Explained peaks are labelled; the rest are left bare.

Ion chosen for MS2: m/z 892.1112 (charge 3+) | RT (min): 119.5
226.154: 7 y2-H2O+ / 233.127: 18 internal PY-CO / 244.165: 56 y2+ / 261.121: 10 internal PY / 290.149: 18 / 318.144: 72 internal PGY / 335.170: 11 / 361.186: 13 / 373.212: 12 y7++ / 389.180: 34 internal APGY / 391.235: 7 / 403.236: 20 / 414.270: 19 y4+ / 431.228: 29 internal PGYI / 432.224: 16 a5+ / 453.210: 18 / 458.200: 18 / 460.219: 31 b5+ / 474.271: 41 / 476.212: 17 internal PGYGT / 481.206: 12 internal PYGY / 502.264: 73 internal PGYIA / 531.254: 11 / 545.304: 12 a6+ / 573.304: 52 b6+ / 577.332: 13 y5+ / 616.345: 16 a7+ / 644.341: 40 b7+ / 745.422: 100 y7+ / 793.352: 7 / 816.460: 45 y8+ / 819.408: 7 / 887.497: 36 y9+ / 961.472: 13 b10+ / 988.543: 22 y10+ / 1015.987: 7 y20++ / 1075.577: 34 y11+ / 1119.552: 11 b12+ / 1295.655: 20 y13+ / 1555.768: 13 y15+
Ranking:
  AAPGYIAPGYGTPYGYSTAAPAYGLPK [confident]
Mods: none
Calculated mass: 2673.3115 Da
Intensity explained: 83%
Backbone bonds with an ion: 14 of 26
Species: Mus musculus
Cleavage: one end was not made by the enzyme

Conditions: The sample was prepared from Mus musculus. Recorded for this sample: strain: Pkd1 flox/flox; Pax8rtTA; TetOCre; material: primary kidney cell culture; extract: anti-Anks3 immunoprecipitate, 75 kDa gel band. Digested with trypsin. Mass spectrometer used: Q Exactive Plus.